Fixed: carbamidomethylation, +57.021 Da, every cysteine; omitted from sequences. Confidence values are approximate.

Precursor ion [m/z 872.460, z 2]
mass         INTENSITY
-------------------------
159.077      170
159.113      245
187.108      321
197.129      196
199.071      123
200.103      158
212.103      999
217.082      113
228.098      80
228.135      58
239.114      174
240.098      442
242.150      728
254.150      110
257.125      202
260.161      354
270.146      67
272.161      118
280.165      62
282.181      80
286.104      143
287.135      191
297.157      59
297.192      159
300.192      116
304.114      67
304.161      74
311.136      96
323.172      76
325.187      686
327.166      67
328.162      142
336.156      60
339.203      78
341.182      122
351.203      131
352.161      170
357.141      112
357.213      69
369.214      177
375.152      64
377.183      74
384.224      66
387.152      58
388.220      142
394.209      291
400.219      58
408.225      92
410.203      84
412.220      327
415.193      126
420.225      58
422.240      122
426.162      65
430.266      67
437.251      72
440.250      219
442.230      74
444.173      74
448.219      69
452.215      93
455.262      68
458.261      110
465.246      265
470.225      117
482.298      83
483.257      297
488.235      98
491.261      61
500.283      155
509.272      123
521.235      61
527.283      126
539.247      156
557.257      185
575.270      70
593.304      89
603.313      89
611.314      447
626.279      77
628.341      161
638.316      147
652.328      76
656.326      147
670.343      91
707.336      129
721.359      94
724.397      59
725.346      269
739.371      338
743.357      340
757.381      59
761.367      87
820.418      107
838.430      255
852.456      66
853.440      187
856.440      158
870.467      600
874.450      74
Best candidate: SVLGTSESIPNISAQQL
Confidence: 99%
Modified residues: none; Chemical formula: C74H126N20O28; Calculated monoisotopic mass: 1742.9050 Da; Protein match: Cytochrome b-c1 complex subunit 1, mitochondrial (ucr-1, P98080); Residues: 190-206; Taxon: Caenorhabditis elegans; Observed mass: 1742.905 Da; Residues the ladder does not order: S1-V2, S6-S8, P10-A14, Q16-L17
Interpreted peaks: 159.113 -> a2; 187.108 -> b2; 242.150 -> y2-H2O; 254.150 -> int(LGT-H2O); 260.161 -> y2; 272.161 -> int(LGT); 282.181 -> b3-H2O; 286.104 -> int(SES-H2O); 287.135 -> int(SAQ); 300.192 -> b3; 304.114 -> int(SES); 325.187 -> int(IPN); 328.162 -> int(AQQ); 339.203 -> b4-H2O; 357.213 -> b4; 375.152 -> int(GTSE); 388.220 -> y3; 400.219 -> int(ISAQ); 412.220 -> int(SIPN); 415.193 -> int(SAQQ); 430.266 -> a5; 440.250 -> b5-H2O; 442.230 -> y4-NH3; 458.261 -> b5; 483.257 -> int(PNISA); 527.283 -> b6-H2O; 611.314 -> int(PNISAQ); 656.326 -> b7-H2O; 743.357 -> b8-H2O; 761.367 -> b8; 852.456 -> y8-H2O; 853.440 -> y8-NH3; 856.440 -> b9-H2O; 870.467 -> y8; 874.450 -> b9

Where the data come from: Source species: Caenorhabditis elegans. Experimental condition: strain: syp-4::ha(ie29); gfp::cosa-1(meIs8); genotype: HA-tagged SYP-4, GFP-tagged COSA-1; material: meiotic nuclei from germline; time: young adult (48 hours after L1); medium: peptone-enriched nematode growth medium with E. coli OP50; treatment: bait: anti-HA antibody (SYP-4::HA); extract: anti-HA immunoprecipitation, in-gel digestion. Enzyme used for proteolysis: chymotrypsin.